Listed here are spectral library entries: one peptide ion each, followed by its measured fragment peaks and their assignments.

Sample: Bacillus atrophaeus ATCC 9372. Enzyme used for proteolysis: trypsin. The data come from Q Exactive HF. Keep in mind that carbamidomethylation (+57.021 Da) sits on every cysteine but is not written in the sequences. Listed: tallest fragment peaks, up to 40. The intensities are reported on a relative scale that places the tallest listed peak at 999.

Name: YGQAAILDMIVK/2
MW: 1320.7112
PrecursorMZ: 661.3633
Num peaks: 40
101.07 506 immonium Q
120.08 385
129.10 236 y1-H2O
130.09 110 y1-NH3
136.08 999 immonium Y
147.11 191 y1
173.13 93
175.12 113
186.09 119 internal GQ
191.12 234
219.11 210
221.09 182 b2
238.12 138
246.18 170 y2
256.17 94 internal AAI
257.12 99 internal GQA
290.15 159
300.15 89
349.15 380 b3
359.26 100 y3
360.16 109 internal LDM
375.16 107
420.19 109 b4
446.20 104
473.24 113 internal ILDM
490.30 147 y4
511.27 92
542.32 148 y10-H2O^2+
544.28 89
605.33 189 y5
615.32 114
718.42 371 y6
729.38 92
831.50 306 y7
844.40 88
902.54 428 y8
959.43 132
973.57 369 y9
1058.50 89
1221.57 93
Match probability: 99%

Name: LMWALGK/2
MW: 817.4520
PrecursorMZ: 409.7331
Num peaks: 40
59.05 80
70.07 46
72.08 46
81.06 35
81.07 61
84.08 56 immonium K-NH3
86.10 852 immonium L/I
102.16 37
104.05 69 immonium M
110.07 35
129.10 102 y1-H2O
136.07 44
147.11 74 y1
159.09 142 immonium W
169.13 999
173.13 46
181.49 37
186.12 53 y2-H2O
204.13 329 y2
217.14 701 a2
230.13 45 internal WA-CO
236.97 165
238.96 108
245.13 77 b2
258.12 234 internal WA
277.00 76
279.16 49 y5-NH3^2+
290.13 41 internal MW-CO
317.22 293 y3
318.13 66 internal MW
320.83 50
340.57 39
350.99 49
351.96 39
388.26 244 y4
389.16 91 internal MWA
421.68 38
574.33 430 y5
684.45 45
705.36 59
Match probability: 99%

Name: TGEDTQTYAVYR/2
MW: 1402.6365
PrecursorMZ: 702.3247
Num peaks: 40
101.07 157 immonium Q
102.06 179 immonium E
129.10 297
131.08 173 a2
136.08 114 immonium Y
141.07 152 b2-H2O
147.11 221
159.08 619 b2
175.12 439 y1
178.05 481
187.07 193 internal GE
212.04 136
217.08 113 internal DT
228.13 131
245.08 120 internal ED
269.12 189
288.12 250 b3
302.10 180 internal GED
303.42 112
338.18 350 y2
392.14 148
403.14 299 b4
437.25 294 y3
458.30 256
459.30 497
468.17 115
486.18 119 b5-H2O
508.28 594 y4
537.31 111
671.35 468 y5
683.41 292
772.39 999 y6
883.43 138 y7-NH3
900.46 626 y7
901.45 327
929.51 156
1001.49 521 y8
1016.53 141
1099.51 144 y9-NH3
1116.53 701 y9
Match probability: 99%

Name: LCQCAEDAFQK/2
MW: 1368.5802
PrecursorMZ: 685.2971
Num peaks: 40
101.07 407 immonium Q
120.08 268 immonium F
129.10 376 y1-H2O
131.12 992
133.04 174 immonium C(cam)
136.08 399
147.11 312 y1
157.13 171
186.12 252
215.14 194
235.14 376
243.13 269
246.13 355 a2
257.10 381
258.14 242 y2-NH3
274.12 999 b2
275.17 208 y2
289.10 399 internal CQ
355.07 202
359.03 459
422.24 327 y3
429.09 188
430.09 214
493.28 416 y4
508.30 280
539.73 220 y9-H2O^2+
564.84 358
608.30 395 y5
620.24 209 y10-NH3^2+
676.90 609
677.39 271
731.40 280
737.35 420 y6
808.38 731 y7
830.47 488
968.41 794 y8
1015.59 446
1078.45 199 y9-H2O
1079.45 806 y9-NH3
1096.47 483 y9
Match probability: 99%

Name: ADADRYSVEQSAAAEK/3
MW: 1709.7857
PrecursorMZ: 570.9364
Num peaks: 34
129.10 722 y1-H2O
136.08 211 immonium Y
141.07 215
147.11 331 y1
159.08 218 a2
175.12 320
187.07 235 b2
271.18 204
284.20 195
347.19 349 y3
418.23 269 y4
421.70 158
457.00 180
504.21 151
506.26 690
532.24 202
553.24 151
561.30 999
562.25 161
562.75 233
576.30 504 y6
593.28 193
687.33 181 y7-NH3
704.35 231 y7
761.31 263 b7-H2O
762.87 388 y14^2+
779.34 344 b7
803.32 156
821.37 225
833.40 200 y8
878.40 240 b8
1011.49 191
1101.66 271
1226.61 163
Match probability: 99%